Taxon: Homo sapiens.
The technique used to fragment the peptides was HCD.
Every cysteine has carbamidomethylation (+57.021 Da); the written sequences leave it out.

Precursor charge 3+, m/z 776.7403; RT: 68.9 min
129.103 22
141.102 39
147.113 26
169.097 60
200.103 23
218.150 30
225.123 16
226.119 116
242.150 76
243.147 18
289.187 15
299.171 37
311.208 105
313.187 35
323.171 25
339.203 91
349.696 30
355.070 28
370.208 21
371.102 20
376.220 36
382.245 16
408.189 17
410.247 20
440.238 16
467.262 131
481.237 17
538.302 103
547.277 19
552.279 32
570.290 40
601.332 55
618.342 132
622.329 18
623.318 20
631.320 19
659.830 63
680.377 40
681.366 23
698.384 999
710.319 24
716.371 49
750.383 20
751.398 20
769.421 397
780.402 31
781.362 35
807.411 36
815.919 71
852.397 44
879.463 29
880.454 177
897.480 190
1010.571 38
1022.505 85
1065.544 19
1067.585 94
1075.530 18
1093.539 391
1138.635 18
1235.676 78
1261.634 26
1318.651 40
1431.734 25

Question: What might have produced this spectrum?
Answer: {"LQAATHQGSGAAPAGIQAPPQSAAK": "near certain, 99%"}

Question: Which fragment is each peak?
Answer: 147.113 (y1); 218.150 (y2); 289.187 (y3); 376.220 (y4); 601.332 (y6); 698.384 (y7); 349.696 (y7 2+); 769.421 (y8); 897.480 (y9); 1010.571 (y10); 1067.585 (y11); 1235.676 (y13); 618.342 (y13 2+); 242.150 (b2); 313.187 (b3); 622.329 (b6); 750.383 (b7); 807.411 (b8); 1022.505 (b11); 1093.539 (b12); 547.277 (b12 2+); 1261.634 (b14); 631.320 (b14 2+); 1318.651 (b15); 659.830 (b15 2+); 1431.734 (b16); 716.371 (b16 2+); 780.402 (b17 2+); 815.919 (b18 2+); 129.103 (y1-H2O); 680.377 (y7-H2O); 879.463 (y9-H2O); 880.454 (y9-NH3); 440.238 (y9-H2O 2+); 225.123 (b2-NH3); 467.262 (b5-H2O); 1075.530 (b12-H2O); 1065.544 (a12); 141.102 (int. AP-CO); 169.097 (int. AP); 200.103 (int. QA); 226.119 (int. PQ); 299.171 (int. GIQ); 323.171 (int. PPQ); 339.203 (int. PAGI); 370.208 (int. AGIQ); 481.237 (int. PPQSA); 538.302 (int. PAGIQA); 552.279 (int. PPQSAA)

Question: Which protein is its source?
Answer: Apoptosis-associated speck-like protein containing a CARD (PYCARD, Q9ULZ3), residues 85 to 109.

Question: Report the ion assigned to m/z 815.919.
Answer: That peak, m/z 815.919, is b18 2+: the first 18 residues (LQAATHQGSGAAPAGIQA), charge 2+.

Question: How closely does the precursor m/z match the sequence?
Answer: Referenced to the computed m/z of 776.7400, the error is +0.4 ppm.

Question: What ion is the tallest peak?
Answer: At m/z 698.384: y7, corresponding to the last 7 residues (PPQSAAK), charge 1+.